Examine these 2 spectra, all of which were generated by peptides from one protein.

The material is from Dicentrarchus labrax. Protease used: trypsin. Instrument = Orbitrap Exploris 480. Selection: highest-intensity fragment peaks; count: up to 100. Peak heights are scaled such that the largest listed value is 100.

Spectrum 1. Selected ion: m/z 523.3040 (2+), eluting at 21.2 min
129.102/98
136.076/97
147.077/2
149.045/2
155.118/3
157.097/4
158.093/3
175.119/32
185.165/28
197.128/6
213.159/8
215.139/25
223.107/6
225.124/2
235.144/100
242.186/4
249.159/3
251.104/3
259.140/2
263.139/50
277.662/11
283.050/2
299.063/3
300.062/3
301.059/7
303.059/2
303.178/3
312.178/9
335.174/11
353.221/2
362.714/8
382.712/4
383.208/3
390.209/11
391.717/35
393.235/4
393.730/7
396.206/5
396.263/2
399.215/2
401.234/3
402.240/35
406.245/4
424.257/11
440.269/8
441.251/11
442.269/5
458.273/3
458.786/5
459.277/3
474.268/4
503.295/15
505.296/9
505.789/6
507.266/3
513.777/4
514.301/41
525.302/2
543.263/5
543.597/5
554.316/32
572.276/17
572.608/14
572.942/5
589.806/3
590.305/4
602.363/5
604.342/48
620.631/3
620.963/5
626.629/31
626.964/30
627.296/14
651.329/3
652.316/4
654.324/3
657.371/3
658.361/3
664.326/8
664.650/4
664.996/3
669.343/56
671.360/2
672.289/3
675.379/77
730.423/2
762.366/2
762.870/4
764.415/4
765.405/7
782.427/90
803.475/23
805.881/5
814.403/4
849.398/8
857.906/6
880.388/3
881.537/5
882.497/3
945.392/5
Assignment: ELKATLSQR
Chance of being right: 99%
Fragment annotation: 175.119 (y1), 303.178 (y2), 390.209 (y3), 503.295 (y4), 604.342 (y5), 675.379 (y6), 803.475 (y7), 402.240 (y7(2+)), 458.786 (y8(2+)), 442.269 (b4), 158.093 (y1-17), 657.371 (y6-18), 393.235 (y7-18(2+)), 393.730 (y7-17(2+)), 225.124 (b2-18), 353.221 (b3-18), 424.257 (b4-18), 525.302 (b5-18), 215.139 (a2), 514.301 (precursor-18(2+))

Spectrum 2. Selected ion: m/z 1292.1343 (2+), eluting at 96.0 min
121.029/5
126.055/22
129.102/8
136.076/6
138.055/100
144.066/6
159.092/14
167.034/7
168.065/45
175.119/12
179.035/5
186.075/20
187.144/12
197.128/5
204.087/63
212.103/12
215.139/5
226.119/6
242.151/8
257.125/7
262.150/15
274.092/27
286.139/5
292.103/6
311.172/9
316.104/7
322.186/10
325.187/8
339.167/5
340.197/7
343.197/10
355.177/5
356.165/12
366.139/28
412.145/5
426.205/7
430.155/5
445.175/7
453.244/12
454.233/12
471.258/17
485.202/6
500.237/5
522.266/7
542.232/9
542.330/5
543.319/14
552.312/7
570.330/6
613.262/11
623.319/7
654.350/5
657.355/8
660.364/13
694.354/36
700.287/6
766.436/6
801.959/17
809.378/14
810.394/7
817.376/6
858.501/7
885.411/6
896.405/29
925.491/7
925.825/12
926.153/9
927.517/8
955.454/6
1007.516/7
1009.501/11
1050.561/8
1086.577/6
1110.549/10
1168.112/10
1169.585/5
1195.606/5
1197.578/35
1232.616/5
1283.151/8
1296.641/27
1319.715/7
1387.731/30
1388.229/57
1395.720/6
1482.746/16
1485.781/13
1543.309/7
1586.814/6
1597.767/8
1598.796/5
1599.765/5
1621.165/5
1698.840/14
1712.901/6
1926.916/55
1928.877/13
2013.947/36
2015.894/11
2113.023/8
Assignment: TLQGAVSPMTDSVVSTISDATAEFR
Chance of being right: 99%
Fragment annotation: 175.119 (y1), 322.186 (y2), 522.266 (y4), 623.319 (y5), 694.354 (y6), 809.378 (y7), 896.405 (y8), 1009.501 (y9), 1110.549 (y10), 1197.578 (y11), 1296.641 (y12), 1395.720 (y13), 1482.746 (y14), 1597.767 (y15), 1698.840 (y16), 1926.916 (y18), 2013.947 (y19), 2113.023 (y20), 215.139 (b2), 343.197 (b3), 471.258 (b5), 570.330 (b6), 657.355 (b7), 955.454 (y18-17(2+)), 1232.616 (y24-18(2+)), 197.128 (b2-18), 325.187 (b3-18), 453.244 (b5-18), 454.233 (b5-17), 552.312 (b6-18), 187.144 (a2), 542.330 (a6), 1283.151 (precursor-18(2+)), 257.125 (internal-QGA), 445.175 (internal-PMTD)

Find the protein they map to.
Apolipoprotein A-I (LOC127362115, A0A8P4GDQ8).

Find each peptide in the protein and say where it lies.
ELKATLSQR (61-69), TLQGAVSPMTDSVVSTISDATAEFR (79-103).

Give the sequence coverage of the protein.
Residue count: 34 covered of 263 total (13%).